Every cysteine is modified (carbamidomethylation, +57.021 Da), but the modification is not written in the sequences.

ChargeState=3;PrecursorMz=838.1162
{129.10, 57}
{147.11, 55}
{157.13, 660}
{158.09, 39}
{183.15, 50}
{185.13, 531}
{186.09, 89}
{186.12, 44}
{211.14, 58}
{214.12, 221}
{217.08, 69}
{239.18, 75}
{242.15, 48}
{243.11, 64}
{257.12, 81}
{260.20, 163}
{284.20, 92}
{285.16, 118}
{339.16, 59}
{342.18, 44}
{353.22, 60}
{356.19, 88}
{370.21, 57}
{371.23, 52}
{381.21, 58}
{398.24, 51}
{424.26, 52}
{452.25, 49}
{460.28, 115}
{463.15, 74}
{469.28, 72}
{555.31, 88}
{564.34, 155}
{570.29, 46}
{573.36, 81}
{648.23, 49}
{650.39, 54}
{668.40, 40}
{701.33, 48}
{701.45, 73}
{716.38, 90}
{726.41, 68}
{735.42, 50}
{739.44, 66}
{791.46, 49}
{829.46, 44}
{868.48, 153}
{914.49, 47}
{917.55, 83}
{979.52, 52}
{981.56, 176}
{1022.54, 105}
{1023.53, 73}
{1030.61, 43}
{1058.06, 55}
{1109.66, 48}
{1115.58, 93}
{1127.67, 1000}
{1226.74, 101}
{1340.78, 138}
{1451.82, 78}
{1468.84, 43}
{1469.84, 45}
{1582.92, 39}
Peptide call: AIVNASEMDIQNVPLSEKIAELK
Chance of being right: 99%
Chemical formula: C109H186N28O37S
Precursor mass error: +0.5 ppm
Intensity explained: 78%
Source protein: Protein Mis18-beta (OIP5, O43482)
Taxon: Homo sapiens
Order not shown by the fragments: A1-I2, S6-E7, M8-D9, L15-E17, A20-E21
Peaks accounted for:
y1 +K: 147.11
y2 +L: 260.20
y4 +AE: 460.28
y5 +I: 573.36
y6 +K: 701.45
y9 +LSE: 1030.61
y10 +P: 1127.67
y10^2: 564.34
y11 +V: 1226.74
y12 +N: 1340.78
y13 +Q: 1468.84
y14^2 +I: 791.46
y16^2 +MD: 914.49
y18^2 +SE: 1022.54
y19^2 +A: 1058.06
b2 +AI: 185.13
b3 +V: 284.20
b4 +N: 398.24
b5 +A: 469.28
y1-H2O: 129.10
y3-H2O: 371.23
y10-H2O: 1109.66
y13-NH3: 1451.82
y13-NH3^2: 726.41
b4-NH3: 381.21
b5-NH3: 452.25
a2: 157.13
NA-CO internal: 158.09
PL-CO internal: 183.15
NA internal: 186.09
VN-CO internal: 186.12
PL internal: 211.14
VN internal: 214.12
SE internal: 217.08
IQ internal: 242.15
QN internal: 243.11
VNA internal: 285.16
QNV internal: 342.18
IQN internal: 356.19
NVPL internal: 424.26
SEMD internal: 463.15
PLSEK internal: 555.31
PLSEKI internal: 668.40
y13 M+1: 1469.84

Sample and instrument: organism=Homo sapiens. The proteins underwent trypsin digestion. The method of fragmentation was HCD.